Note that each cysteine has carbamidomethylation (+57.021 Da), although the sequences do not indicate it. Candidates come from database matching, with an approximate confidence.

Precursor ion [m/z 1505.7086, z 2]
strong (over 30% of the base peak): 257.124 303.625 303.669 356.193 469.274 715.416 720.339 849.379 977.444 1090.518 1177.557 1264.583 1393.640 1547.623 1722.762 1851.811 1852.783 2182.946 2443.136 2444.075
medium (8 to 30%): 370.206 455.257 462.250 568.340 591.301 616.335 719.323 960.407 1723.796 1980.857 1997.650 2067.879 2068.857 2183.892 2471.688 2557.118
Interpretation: VVAGQIFLDSEESELESSIQEEEDSLK (99%)
Molecular formula: C128H204N30O53; Calculated monoisotopic mass: 3009.4190 Da; Precursor error: -5.4 ppm; Matched intensity: 64%; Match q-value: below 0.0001; From protein: Protein sel-1 homolog 1 (SEL1L, Q9UBV2); Species: Homo sapiens; Neutral mass: 3009.403 Da; Stretches of unproven order: V1-Q5, S13-L15, D24-K27
Interpreted peaks:
y4: 462.25
y5: 591.30
y6: 720.34
y7: 849.38
y8: 977.44
y9: 1090.52
y10: 1177.56
y11: 1264.58
y12: 1393.64
y15: 1722.76
y16: 1851.81
y17: 1980.86
y18: 2067.88
y19: 2182.95
y21: 2443.14
b5: 455.26
b6: 568.34
b7: 715.42
y8-NH3: 960.41
int AGQ: 257.12
int VAGQ: 356.19
int AGQI: 370.21

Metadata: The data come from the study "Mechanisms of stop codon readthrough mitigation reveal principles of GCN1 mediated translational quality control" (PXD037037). The study's record names Caenorhabditis elegans and Homo sapiens. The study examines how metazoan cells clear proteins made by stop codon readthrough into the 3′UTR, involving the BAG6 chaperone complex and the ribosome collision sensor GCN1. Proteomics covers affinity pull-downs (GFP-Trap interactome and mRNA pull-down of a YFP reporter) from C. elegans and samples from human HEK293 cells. Digest: trypsin. Recorded with HCD fragmentation (instrument: Q Exactive HF).